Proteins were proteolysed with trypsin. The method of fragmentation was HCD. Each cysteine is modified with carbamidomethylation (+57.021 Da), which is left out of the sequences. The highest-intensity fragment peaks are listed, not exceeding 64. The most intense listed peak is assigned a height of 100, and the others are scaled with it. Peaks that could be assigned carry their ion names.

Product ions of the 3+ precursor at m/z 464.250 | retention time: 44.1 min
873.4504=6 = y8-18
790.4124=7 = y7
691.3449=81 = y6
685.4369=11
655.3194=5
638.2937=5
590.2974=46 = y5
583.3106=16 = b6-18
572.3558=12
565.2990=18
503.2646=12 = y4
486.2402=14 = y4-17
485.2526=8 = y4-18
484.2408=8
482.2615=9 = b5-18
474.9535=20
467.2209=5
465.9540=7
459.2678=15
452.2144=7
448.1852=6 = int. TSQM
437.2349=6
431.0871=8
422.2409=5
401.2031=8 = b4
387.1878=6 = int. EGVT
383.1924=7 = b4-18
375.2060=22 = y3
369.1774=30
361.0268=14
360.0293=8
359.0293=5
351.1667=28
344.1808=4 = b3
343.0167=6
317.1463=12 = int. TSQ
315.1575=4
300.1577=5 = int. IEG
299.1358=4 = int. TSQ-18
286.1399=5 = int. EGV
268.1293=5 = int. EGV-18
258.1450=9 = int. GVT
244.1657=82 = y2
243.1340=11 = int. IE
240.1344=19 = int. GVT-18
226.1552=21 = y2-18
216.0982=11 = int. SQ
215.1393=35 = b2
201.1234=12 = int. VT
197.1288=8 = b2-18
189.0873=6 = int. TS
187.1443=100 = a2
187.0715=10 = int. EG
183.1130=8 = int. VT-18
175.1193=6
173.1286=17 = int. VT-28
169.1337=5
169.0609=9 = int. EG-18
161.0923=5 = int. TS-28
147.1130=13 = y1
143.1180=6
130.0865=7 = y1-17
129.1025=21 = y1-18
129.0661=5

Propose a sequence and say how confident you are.
TIEGVTVTSQMPK - fairly high

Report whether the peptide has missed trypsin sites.
Missed cleavages: none.

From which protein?
AP-3 complex subunit mu-2 (AP3M2, P53677), residues 304 to 316.

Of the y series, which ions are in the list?
y1, y2, y3, y4, y5, y6 and y7.